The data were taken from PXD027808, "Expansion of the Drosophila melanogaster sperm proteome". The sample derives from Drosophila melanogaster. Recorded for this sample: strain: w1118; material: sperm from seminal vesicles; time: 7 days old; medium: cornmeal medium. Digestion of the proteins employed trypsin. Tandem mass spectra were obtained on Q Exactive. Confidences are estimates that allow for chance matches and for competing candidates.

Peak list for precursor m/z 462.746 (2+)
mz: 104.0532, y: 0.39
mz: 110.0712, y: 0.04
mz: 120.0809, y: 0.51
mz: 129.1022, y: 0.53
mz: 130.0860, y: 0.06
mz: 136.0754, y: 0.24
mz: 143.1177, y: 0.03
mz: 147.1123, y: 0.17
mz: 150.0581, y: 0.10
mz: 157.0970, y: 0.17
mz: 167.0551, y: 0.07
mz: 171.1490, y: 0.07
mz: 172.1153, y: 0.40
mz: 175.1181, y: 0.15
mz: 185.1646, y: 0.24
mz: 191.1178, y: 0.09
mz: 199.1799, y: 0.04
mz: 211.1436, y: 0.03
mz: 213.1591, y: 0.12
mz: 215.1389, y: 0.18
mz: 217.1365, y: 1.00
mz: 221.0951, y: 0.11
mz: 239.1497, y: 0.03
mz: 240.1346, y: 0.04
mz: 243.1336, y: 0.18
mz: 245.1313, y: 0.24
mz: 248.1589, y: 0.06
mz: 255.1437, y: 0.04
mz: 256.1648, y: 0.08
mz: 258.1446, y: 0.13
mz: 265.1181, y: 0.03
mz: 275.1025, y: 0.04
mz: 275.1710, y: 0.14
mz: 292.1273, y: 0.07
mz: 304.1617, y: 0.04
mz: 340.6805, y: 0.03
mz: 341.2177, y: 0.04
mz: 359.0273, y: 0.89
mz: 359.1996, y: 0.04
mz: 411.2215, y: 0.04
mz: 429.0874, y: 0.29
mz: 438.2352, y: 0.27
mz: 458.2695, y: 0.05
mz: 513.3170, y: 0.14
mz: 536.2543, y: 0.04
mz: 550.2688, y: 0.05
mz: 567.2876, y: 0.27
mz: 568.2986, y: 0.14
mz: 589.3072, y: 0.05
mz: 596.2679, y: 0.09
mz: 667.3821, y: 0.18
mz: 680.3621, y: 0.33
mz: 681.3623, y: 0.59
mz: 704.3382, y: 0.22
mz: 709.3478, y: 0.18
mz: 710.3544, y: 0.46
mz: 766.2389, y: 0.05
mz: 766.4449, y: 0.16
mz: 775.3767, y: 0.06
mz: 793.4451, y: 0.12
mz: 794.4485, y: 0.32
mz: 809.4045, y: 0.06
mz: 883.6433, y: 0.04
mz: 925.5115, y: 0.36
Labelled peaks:
147.1123 y1 +K
275.1710 y2 +Q
438.2352 y3 +Y
680.3621 y5 +IE
340.6805 y5^2
793.4451 y6 +L
245.1313 b2 +ML
129.1022 y1-H2O
130.0860 y1-NH3
258.1446 y2-NH3
217.1365 a2
104.0532 immonium M
136.0754 immonium Y
Candidate peptides:
* MLIEYQK, firm
Modified residues: none; Matched intensity: 32%; Bonds covered: 5 of 6; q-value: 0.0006; Precursor neutral mass: 923.477 Da